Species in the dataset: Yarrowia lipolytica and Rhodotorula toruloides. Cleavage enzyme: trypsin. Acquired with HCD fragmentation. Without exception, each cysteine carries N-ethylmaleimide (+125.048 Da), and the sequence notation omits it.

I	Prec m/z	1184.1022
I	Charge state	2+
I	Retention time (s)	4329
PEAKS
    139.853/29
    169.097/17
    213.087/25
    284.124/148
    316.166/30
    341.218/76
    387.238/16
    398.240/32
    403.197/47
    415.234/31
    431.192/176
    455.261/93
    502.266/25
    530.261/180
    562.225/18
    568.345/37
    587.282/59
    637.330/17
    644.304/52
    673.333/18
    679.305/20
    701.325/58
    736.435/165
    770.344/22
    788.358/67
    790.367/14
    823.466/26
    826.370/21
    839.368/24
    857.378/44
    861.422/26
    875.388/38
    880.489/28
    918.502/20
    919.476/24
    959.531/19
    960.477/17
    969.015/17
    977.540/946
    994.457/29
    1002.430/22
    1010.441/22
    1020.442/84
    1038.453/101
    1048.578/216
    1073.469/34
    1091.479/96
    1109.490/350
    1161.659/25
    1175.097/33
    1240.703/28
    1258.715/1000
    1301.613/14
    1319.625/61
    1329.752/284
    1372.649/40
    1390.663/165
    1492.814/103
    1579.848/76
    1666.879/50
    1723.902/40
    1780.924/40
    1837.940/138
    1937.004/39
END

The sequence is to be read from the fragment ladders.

Precursor neutral mass is 2366.190 Da (m/z 1184.1022, charge state 2+).

y series | from C-terminus | start H2O + H+ (19.018):
y? 341.218: +322.200 = a gap (residues unknown)
y? 398.240: +57.022 = G
y? 455.261: +57.021 = G
y? 568.345: +113.084 = L/I
y? 736.435: +168.090 = a gap consistent with A + P
y? 823.466: +87.031 = S
y? 880.489: +57.023 = G
y? 977.540: +97.051 = P
y? 1048.578: +71.038 = A
y? 1161.659: +113.081 = L/I
y? 1258.715: +97.056 = P
y? 1329.752: +71.037 = A
y? 1492.814: +163.062 = Y
y? 1579.848: +87.034 = S
y? 1666.879: +87.031 = S
y? 1723.902: +57.023 = G
y? 1780.924: +57.022 = G
y? 1837.940: +57.016 = G
y? 1937.004: +99.064 = V
Remaining mass between the last y ion and MH+: 430.19 = a gap (residues unknown)

Series: b; read from: N-terminus; start: a proton (1.007):
b2 213.087: +212.080 = a gap consistent with D + P
b3 284.124: +71.037 = A
b4 431.192: +147.068 = F
b5 530.261: +99.069 = V
b6 587.282: +57.021 = G
b7 644.304: +57.022 = G
b8 701.325: +57.021 = G
b9 788.358: +87.033 = S
b10 875.388: +87.030 = S
b11 1038.453: +163.065 = Y
b12 1109.490: +71.037 = A
b14 1319.625: +210.135 = a gap consistent with L/I + P
b15 1390.663: +71.038 = A

Sequence with mass gaps: [212.080 Da]AFVGGGSSYAPLAPGS[168.090 Da]LGG[322.200 Da]. Any L could be I.

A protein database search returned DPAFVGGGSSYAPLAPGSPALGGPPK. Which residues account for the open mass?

- DP: calculated 212.080, observed 212.080
- PA: calculated 168.090, observed 168.090
- PPK: calculated 322.200, observed 322.200
Total: 2366.191 Da calculated, 2366.190 Da from the precursor.

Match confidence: 0.98
Peak annotations: internal-PA = 169.10, b2 = 213.09, b3 = 284.12, internal-PAF = 316.17, y3 = 341.22, y4 = 398.24, a4 = 403.20, internal-PAFV = 415.23, b4 = 431.19, y5 = 455.26, a5 = 502.27, b5 = 530.26, y6 = 568.35, b6 = 587.28, b7 = 644.30, a8 = 673.33, b8 = 701.33, y8 = 736.44, b9-H2O = 770.34, b9 = 788.36, y9 = 823.47, b10-H2O = 857.38, b10 = 875.39, y10 = 880.49, y21++ = 919.48, y11-H2O = 959.53, y22++ = 969.02, y11 = 977.54, b11-H2O = 1020.44, b11 = 1038.45, y12 = 1048.58, b12-H2O = 1091.48, b12 = 1109.49, y13 = 1161.66, precursor-H2O++ = 1175.10, y14-H2O = 1240.70, y14 = 1258.72, b14-H2O = 1301.61, b14 = 1319.63, y15 = 1329.75, b15-H2O = 1372.65, b15 = 1390.66, y16 = 1492.81, y17 = 1579.85, y18 = 1666.88, y19 = 1723.90, y20 = 1780.92, y21 = 1837.94, y22 = 1937.00